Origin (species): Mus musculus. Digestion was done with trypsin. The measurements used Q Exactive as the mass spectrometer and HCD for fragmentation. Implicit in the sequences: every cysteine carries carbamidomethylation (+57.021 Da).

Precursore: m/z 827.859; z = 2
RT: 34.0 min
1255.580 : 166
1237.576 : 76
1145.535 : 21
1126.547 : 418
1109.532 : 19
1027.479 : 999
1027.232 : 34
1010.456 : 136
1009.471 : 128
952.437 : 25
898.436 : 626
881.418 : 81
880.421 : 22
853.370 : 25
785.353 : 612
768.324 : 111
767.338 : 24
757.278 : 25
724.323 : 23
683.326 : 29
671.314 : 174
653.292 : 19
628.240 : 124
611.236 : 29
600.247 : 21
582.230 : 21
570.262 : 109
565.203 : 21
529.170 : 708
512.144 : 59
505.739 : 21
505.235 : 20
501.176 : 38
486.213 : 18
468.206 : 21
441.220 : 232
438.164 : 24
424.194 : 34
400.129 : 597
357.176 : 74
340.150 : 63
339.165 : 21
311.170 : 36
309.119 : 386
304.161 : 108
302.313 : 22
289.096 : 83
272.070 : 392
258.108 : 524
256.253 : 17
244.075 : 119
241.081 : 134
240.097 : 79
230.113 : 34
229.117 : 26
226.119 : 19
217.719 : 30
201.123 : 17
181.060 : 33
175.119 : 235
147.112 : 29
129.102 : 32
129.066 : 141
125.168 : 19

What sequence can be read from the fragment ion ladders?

The precursor at m/z 827.859 with charge 2+ has a neutral mass of 1653.703 Da.

y series, read from the C-terminus, beginning at water plus a proton (19.018):
y1 175.119: +156.101 = R
y2 304.161: +129.042 = E
y3 441.220: +137.059 = H
y4 570.262: +129.042 = E
y5 671.314: +101.052 = T
y6 785.353: +114.039 = N
y7 898.436: +113.083 = L/I
y8 1027.479: +129.043 = E
y9 1126.547: +99.068 = V
y10 1255.580: +129.033 = E
Delta (MH+ - last y): 399.13 = a stretch that the mass alone does not identify

b series from the N-terminal end, starting value H+ (1.007):
b? 272.070: +271.063 = a stretch that the mass alone does not identify
b? 400.129: +128.059 = Q
b? 529.170: +129.041 = E
b? 628.240: +99.070 = V
b? 757.278: +129.038 = E

Putting the steps together: [271.063 Da]QEVELNTEHER. This is not a full sequence. Each L may be isoleucine.

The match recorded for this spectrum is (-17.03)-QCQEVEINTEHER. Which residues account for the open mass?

(-17.03)-QC(+57.02) accounts for the 271.063 gap (calc. 271.063).
Peptide mass: 1653.705 Da (calculated).

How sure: secure, 99%
Annotated peaks: 1027.479 is y8, 529.170 is b4, 898.436 is y7, 785.353 is y6, 400.129 is b3, 258.108 is internal QE, 1126.547 is y9, 272.070 is b2, 175.119 is y1, 441.220 is y3, 671.314 is y5, 1255.580 is y10, 1010.456 is y8-NH3, 1009.471 is y8-H2O, 628.240 is b5, 244.075 is a2, 768.324 is y6-NH3, 570.262 is y4, 304.161 is y2, 289.096 is internal CQ, 881.418 is y7-NH3, 240.097 is internal QE-H2O, 1237.576 is y10-H2O, 357.176 is internal QEV, 512.144 is b4-NH3, 501.176 is a4, 424.194 is y3-NH3, 230.113 is internal QE-CO, 683.326 is y11-H2O++, 229.117 is internal EV, 757.278 is b6, 767.338 is y6-H2O, 880.421 is y7-H2O, 339.165 is internal QEV-H2O, 600.247 is a5, 505.739 is y8-H2O++ 13C, 505.235 is y8-H2O++, 201.123 is internal EV-CO